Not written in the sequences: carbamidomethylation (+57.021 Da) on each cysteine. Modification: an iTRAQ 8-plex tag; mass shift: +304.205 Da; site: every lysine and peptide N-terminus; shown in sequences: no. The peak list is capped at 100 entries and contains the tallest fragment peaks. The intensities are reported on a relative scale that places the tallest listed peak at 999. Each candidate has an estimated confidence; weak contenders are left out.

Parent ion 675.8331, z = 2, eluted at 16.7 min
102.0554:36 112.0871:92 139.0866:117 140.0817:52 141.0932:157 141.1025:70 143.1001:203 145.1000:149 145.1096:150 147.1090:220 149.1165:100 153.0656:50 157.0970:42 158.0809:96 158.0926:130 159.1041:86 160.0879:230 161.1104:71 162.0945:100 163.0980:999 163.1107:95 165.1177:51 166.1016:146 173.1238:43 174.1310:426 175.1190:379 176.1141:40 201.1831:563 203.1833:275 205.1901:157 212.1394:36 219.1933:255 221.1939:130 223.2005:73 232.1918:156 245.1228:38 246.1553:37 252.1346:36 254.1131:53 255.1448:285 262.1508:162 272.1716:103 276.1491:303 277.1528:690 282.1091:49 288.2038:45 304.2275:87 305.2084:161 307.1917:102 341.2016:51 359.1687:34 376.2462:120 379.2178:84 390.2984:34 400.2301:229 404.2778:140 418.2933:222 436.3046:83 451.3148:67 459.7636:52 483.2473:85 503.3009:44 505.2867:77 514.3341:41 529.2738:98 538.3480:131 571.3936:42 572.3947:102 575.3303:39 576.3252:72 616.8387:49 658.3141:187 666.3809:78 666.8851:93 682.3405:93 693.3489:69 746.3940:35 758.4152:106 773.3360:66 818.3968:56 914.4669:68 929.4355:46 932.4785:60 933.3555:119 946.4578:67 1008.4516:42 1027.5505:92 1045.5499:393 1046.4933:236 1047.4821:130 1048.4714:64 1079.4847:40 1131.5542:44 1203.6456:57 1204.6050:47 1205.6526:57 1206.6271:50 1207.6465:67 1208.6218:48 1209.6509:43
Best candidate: LCDEEGAPR, probability 0.99
Modifications: only the fixed ones
Monoisotopic mass: 1349.6552 Da
Precursor error: -2.6 ppm
Explained intensity: 18%
Bonds covered: 8 of 8
Source protein: MoaD/ThiS family protein (MAE_17050, B0JVJ3)
Protein's organism: Microcystis aeruginosa
Neutral mass: 1349.652 Da
Order not fixed by the main ion series: none
Matched peaks:
y_1 +R	175.1190
y_2 +P	272.1716
y_4 +GA	400.2301
y_5 +E	529.2738
y_6 +E	658.3141
y_7 +D	773.3360
y_8 +C	933.3555
b_1 +L	418.2933
b_3 +CD	693.3489
b_6 +EEG	1008.4516
b_7 +A	1079.4847
y_1-NH3	158.0926
y_2-NH3	255.1448
a_1	390.2984
imm. E	102.0554
imm. R-NH3	112.0871
whole tag	305.2084

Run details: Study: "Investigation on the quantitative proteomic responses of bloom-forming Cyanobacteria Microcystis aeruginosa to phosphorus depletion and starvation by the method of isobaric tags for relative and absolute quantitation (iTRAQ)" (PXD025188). Organism of origin: Microcystis aeruginosa. Conditions of this sample: strain: FACHB-905; material: cells; medium: BG-11 with varied phosphorus; time: 7 days; mixed conditions: phosphorus 5.4 mg/L (2 replicates), 0.054 mg/L (3 replicates), 0 mg/L (3 replicates); fraction: SCX fraction 5. The enzyme used for digestion was trypsin. The instrument was Q Exactive HF, and the fragmentation method was HCD.